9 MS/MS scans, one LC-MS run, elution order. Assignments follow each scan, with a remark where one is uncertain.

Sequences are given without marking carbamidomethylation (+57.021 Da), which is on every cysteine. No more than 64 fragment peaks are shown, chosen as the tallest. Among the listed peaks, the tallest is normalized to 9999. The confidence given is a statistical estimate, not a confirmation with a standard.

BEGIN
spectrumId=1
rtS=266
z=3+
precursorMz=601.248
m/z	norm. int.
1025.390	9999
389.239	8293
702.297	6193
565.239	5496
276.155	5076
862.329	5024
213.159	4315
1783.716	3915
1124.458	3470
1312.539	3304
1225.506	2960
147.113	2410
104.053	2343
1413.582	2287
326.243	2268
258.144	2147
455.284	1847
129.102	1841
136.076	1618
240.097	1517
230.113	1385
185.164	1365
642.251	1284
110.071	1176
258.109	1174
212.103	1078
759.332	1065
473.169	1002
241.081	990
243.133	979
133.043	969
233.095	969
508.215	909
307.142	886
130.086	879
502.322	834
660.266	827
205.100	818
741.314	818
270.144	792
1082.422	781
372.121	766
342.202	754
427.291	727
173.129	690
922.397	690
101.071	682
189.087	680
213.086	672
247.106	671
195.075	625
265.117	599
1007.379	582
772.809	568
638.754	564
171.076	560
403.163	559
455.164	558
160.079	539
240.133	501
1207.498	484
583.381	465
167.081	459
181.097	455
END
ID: QEMTSTVYCHGGGSCK
P(correct): 99%
Peak labels: a1 = 101.071; immonium M = 104.053; immonium H = 110.071; y1-H2O = 129.102; y1-NH3 = 130.086; immonium C(cam) = 133.043; immonium Y = 136.076; y1 = 147.113; internal TS-H2O = 171.076; internal TS = 189.087; internal MT-CO = 205.100; a2 = 230.113; internal MT = 233.095; b2-H2O = 240.097; b2-NH3 = 241.081; b2 = 258.109; y2 = 307.142; b3-NH3 = 372.121; b4-NH3 = 473.169; y5 = 508.215; y6 = 565.239; b11-H2O 2+ = 638.754; b6-H2O = 660.266; y7 = 702.297; b7-H2O = 759.332; y14 2+ = 772.809; y8 = 862.329; b8-H2O = 922.397; y9-H2O = 1007.379; y9 = 1025.390; b9-H2O = 1082.422; y10 = 1124.458; y11-H2O = 1207.498; y11 = 1225.506; y12 = 1312.539; y13 = 1413.582

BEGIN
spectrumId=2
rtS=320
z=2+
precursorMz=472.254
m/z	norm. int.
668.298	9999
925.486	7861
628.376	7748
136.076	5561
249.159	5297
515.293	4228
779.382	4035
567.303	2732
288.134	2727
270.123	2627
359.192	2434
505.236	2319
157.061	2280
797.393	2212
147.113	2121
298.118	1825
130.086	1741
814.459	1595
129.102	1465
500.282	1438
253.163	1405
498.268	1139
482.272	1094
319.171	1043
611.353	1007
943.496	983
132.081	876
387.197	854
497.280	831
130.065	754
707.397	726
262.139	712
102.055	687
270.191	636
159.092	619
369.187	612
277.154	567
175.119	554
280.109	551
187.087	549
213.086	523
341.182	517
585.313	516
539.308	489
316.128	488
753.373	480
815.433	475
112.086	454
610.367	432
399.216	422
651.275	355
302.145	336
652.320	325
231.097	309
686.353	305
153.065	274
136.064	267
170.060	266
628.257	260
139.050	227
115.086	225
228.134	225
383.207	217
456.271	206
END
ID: EWIRPDK
P(correct): 99%
Peak labels: a1 = 102.055; immonium R-NH3 = 112.086; y1-H2O = 129.102; y1-NH3 = 130.086; y1 = 147.113; immonium W = 159.092; internal PD = 213.086; y2 = 262.139; internal IR = 270.191; a2 = 288.134; b2-H2O = 298.118; b2 = 316.128; y3-H2O = 341.182; y3 = 359.192; internal RPD = 369.187; y6-NH3 2+ = 399.216; internal WIR = 456.271; internal IRPD = 482.272; y4-H2O = 497.280; y4-NH3 = 498.268; y4 = 515.293; b4-H2O = 567.303; b4 = 585.313; y5-H2O = 610.367; y5-NH3 = 611.353; y5 = 628.376; b6-H2O = 779.382; b6 = 797.393; y6 = 814.459; p = 943.496

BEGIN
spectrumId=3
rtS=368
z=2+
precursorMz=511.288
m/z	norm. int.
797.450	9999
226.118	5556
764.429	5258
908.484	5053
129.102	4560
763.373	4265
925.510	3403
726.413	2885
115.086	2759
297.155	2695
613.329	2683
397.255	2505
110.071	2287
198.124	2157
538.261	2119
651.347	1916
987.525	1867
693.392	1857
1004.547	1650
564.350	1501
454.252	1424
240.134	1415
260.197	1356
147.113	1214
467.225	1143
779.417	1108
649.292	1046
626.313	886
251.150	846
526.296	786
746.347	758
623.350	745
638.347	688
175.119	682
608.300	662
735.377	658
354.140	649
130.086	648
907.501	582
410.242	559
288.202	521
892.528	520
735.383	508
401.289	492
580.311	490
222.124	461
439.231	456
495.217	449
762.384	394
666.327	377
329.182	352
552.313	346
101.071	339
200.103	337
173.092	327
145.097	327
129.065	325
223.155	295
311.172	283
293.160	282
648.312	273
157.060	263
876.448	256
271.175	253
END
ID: EKAEYLLR
P(correct): 90%
Peak labels: y1 = 175.119; b2-H2O = 240.134; y2-NH3 = 271.175; y2 = 288.202; b3-H2O = 311.172; b3 = 329.182; y3 = 401.289; y4 = 564.350; y5 = 693.392; y6 = 764.429; y7 = 892.528

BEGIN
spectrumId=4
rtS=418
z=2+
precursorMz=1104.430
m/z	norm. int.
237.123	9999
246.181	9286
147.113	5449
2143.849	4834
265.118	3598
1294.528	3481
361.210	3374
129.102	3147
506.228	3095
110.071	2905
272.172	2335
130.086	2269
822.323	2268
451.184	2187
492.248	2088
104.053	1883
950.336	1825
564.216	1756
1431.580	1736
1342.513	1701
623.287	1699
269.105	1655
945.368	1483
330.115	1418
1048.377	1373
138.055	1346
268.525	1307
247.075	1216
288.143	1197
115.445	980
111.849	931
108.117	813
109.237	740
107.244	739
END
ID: TYEGMM[+15.9949]HSSCQQEMMDVK
P(correct): 70%
Alternatives: TYEGM[+15.9949]MHSSCQQEMMDVK (confidence 20%)
Localization is not certain.
Peak labels for the first candidate: immonium M = 104.053; immonium H = 110.071; y1-H2O = 129.102; y1-NH3 = 130.086; y1 = 147.113; a2 = 237.123; y2 = 246.181; internal MD = 247.075; b2 = 265.118; y3 = 361.210; b4 = 451.184; y4 = 492.248; b5-H2O = 564.216; y5 = 623.287

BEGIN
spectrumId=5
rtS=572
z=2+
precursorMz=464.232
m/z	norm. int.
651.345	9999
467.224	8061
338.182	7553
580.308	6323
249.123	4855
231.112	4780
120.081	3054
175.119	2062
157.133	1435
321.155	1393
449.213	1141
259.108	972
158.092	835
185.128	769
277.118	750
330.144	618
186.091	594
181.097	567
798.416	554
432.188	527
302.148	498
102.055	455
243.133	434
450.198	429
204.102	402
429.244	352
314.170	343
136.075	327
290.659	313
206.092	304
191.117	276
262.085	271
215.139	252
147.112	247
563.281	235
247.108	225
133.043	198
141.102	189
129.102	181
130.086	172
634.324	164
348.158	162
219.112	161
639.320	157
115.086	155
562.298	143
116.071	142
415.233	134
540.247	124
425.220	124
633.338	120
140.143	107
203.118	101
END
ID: EFALEYR
P(correct): 99%
Peak labels: a1 = 102.055; immonium F = 120.081; immonium Y = 136.075; internal AL-CO = 157.133; y1-NH3 = 158.092; y1 = 175.119; internal AL = 185.128; internal FA-CO = 191.117; internal LE-CO = 215.139; internal FA = 219.112; internal LE = 243.133; a2 = 249.123; b2-H2O = 259.108; b2 = 277.118; y4 2+ = 290.659; internal ALE = 314.170; y2-NH3 = 321.155; b3-H2O = 330.144; y2 = 338.182; b3 = 348.158; y3-H2O = 449.213; y3-NH3 = 450.198; y3 = 467.224; y4-H2O = 562.298; y4-NH3 = 563.281; y4 = 580.308; y5-H2O = 633.338; y5-NH3 = 634.324; y5 = 651.345; y6 = 798.416

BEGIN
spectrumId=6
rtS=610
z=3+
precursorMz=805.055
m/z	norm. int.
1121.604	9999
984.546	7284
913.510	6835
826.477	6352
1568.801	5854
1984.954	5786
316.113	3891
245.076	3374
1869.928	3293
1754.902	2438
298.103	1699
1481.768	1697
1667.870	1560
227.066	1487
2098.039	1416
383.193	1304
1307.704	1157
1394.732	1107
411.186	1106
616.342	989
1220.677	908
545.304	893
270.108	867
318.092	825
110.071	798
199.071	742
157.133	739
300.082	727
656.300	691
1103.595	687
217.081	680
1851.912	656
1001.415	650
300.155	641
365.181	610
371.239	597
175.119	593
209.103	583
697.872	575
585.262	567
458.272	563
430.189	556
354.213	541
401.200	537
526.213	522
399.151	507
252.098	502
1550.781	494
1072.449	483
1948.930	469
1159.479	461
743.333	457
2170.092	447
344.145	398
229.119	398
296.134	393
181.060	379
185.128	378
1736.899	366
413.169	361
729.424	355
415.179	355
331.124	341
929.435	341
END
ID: EDALDDSVSSSSVHASPLASSPVR
P(correct): 99%
Peak labels: immonium H = 110.071; internal AL-CO = 157.133; y1 = 175.119; internal AL = 185.128; internal HA = 209.103; a2 = 217.081; b2-H2O = 227.066; internal LD = 229.119; b2 = 245.076; internal HAS = 296.134; b3-H2O = 298.103; internal DDS-H2O = 300.082; internal DAL = 300.155; b3 = 316.113; internal DDS = 318.092; internal LDD = 344.145; y3-NH3 = 354.213; y3 = 371.239; b4-H2O = 411.186; internal DALD = 415.179; y4 = 458.272; b5-H2O = 526.213; y5 = 545.304; y6 = 616.342; y14 2+ = 697.872; y7 = 729.424; y8 = 826.477; y9 = 913.510; y10 = 984.546; y11-H2O = 1103.595; y11 = 1121.604; y12 = 1220.677; y13 = 1307.704; y14 = 1394.732; y15 = 1481.768; y16-H2O = 1550.781; y16 = 1568.801; y17 = 1667.870; y18-H2O = 1736.899; y18 = 1754.902; y19-H2O = 1851.912; y19 = 1869.928; y20 = 1984.954; y21 = 2098.039

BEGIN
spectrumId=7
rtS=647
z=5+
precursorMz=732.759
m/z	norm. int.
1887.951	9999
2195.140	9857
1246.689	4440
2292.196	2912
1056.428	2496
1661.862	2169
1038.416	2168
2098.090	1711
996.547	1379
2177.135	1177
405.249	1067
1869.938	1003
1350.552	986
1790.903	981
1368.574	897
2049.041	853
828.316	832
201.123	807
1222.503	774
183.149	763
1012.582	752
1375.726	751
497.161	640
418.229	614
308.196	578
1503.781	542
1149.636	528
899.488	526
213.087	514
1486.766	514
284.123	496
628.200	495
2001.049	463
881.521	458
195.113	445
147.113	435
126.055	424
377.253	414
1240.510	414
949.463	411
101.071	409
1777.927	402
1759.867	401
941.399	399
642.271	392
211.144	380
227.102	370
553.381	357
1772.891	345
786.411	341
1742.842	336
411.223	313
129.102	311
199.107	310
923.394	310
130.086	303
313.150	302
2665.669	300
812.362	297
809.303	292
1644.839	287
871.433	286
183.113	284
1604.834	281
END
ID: EVSLMHDEDPSQPPPLPEGTQEPHLLRPDAAEK
P(correct): 99%
Peak labels: immonium Q = 101.071; y1-H2O = 129.102; y1-NH3 = 130.086; y1 = 147.113; internal PL-CO = 183.149; internal PP = 195.113; internal PE-CO = 199.107; a2 = 201.123; internal PL = 211.144; internal DP = 213.087; internal PE = 227.102; internal PEG = 284.123; internal PPL = 308.196; internal PSQ = 313.150; internal PPPL = 405.249; b4-H2O = 411.223; y4 = 418.229; internal HDED = 497.161; internal PEGTQE = 642.271; y7 = 786.411; b7 = 812.362; y8 = 899.488; b8-H2O = 923.394; b8 = 941.399; y9 = 1012.582; b9-H2O = 1038.416; b9 = 1056.428; y10 = 1149.636; b11-H2O = 1222.503; b11 = 1240.510; y11 = 1246.689; b12-H2O = 1350.552; b12 = 1368.574; y12 = 1375.726; y13-NH3 = 1486.766; y13 = 1503.781; y14 = 1604.834; y15-NH3 = 1644.839; y15 = 1661.862; y16-H2O = 1772.891; y16 = 1790.903; y17-H2O = 1869.938; y17 = 1887.951; y18 = 2001.049; y19 = 2098.090; y20-H2O = 2177.135; y20 = 2195.140; y21 = 2292.196

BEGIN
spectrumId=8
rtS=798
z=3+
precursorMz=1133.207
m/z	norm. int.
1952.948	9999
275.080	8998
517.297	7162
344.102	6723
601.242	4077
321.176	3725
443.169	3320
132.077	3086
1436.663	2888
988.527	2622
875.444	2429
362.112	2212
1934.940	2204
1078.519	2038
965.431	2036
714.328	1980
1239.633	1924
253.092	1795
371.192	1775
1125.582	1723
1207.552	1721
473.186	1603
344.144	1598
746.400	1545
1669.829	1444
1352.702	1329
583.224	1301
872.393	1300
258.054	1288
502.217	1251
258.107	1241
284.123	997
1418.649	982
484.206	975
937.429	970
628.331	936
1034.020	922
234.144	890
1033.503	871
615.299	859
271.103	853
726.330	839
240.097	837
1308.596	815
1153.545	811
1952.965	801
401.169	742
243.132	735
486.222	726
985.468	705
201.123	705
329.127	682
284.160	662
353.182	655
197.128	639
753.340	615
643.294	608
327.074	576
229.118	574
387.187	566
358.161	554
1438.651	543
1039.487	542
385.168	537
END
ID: NCSVTGIDDLEQIPADTTDINHLETQPVSSK
P(correct): 90%
Peak labels: internal PV = 197.128; internal VT = 201.123; internal ID = 229.118; y2 = 234.144; internal EQ-H2O = 240.097; internal LE = 243.132; b2-NH3 = 258.054; internal EQ = 258.107; b2 = 275.080; internal PAD = 284.123; internal PVS = 284.160; y3 = 321.176; b3-H2O = 344.102; internal IDD = 344.144; internal LEQ-H2O = 353.182; internal DLE = 358.161; b3 = 362.112; internal LEQ = 371.192; internal PADT = 385.168; internal TGID = 387.187; b4-H2O = 443.169; internal DDLE = 473.186; y5 = 517.297; b6-H2O = 601.242; y6-NH3 = 628.331; b7-H2O = 714.328; y7 = 746.400; y8 = 875.444; y9 = 988.527; y10 = 1125.582; y21-NH3 2+ = 1153.545; y11 = 1239.633; y12 = 1352.702; y15 = 1669.829; y18-H2O = 1934.940; y18 = 1952.948

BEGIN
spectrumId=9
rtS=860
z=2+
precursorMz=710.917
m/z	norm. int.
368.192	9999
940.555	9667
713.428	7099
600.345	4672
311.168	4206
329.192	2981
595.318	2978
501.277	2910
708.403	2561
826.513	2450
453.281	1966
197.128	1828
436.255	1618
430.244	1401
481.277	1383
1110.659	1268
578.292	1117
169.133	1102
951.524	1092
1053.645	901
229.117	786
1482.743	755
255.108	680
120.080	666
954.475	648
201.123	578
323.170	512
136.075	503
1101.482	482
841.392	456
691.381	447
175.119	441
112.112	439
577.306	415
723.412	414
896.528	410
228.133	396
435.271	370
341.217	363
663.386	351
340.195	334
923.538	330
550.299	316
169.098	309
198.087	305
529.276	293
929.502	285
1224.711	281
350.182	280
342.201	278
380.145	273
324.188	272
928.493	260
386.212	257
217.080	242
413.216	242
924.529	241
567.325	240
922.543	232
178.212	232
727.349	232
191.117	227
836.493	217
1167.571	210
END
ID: [-17.0265]-QNIQKILGLAPSR
P(correct): 90%
Peak labels: y1 = 175.119; a2 = 198.087; a3 = 311.168; y4-NH3 = 413.216; y4 = 430.244; a5 = 567.325; b5-H2O = 577.306; b5-NH3 = 578.292; b5 = 595.318; y6 = 600.345; b6-NH3 = 691.381; b6 = 708.403; y7 = 713.428; y8 = 826.513

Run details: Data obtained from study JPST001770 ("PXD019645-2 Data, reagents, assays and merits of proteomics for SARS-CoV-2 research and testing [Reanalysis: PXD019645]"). The sample was digested using trypsin. Data were collected on Orbitrap Fusion Lumos.